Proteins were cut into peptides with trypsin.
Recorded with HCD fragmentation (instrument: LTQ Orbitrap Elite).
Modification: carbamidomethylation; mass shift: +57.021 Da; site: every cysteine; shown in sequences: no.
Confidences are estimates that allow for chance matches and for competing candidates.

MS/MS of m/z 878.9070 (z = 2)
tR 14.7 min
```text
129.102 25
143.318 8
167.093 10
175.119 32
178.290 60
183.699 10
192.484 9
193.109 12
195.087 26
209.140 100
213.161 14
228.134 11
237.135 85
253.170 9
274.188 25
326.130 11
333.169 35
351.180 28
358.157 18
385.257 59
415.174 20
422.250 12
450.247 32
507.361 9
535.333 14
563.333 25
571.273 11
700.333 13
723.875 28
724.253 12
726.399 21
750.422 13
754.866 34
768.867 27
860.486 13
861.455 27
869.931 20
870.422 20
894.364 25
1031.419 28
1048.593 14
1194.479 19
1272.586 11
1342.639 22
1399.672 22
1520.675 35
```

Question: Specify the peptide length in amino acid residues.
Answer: Number of residues: 15.

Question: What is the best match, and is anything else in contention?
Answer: HVNVLYHCYGVGHMA, 99%

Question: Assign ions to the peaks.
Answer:
  167.093 internal GH-CO
  195.087 internal GH
  209.140 a2+
  213.161 internal VL
  237.135 b2+
  326.130 internal GHM
  333.169 b3-H2O+
  351.180 b3+
  358.157 y3+
  415.174 y4+
  422.250 a4+
  450.247 b4+
  535.333 a5+
  563.333 b5+
  571.273 y6+
  700.333 b12++
  726.399 b6+
  768.867 b13++
  894.364 y8+
  1031.419 y9+
  1194.479 y10+
  1342.639 b11+
  1399.672 b12+
  1520.675 y13+

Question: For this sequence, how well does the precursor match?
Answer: Theory gives m/z 878.9060; the error is then +1.2 ppm.

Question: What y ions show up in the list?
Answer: y3, y4, y6, y8, y9, y10 and y13.

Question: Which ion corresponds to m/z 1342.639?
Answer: The ion b11+ gives the peak at m/z 1342.639; it corresponds to the first 11 residues (HVNVLYHCYGV), charge 1+.

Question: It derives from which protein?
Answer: Cilia- and flagella-associated protein 300 (Cfap300, Q8CC70), residues 253 to 267.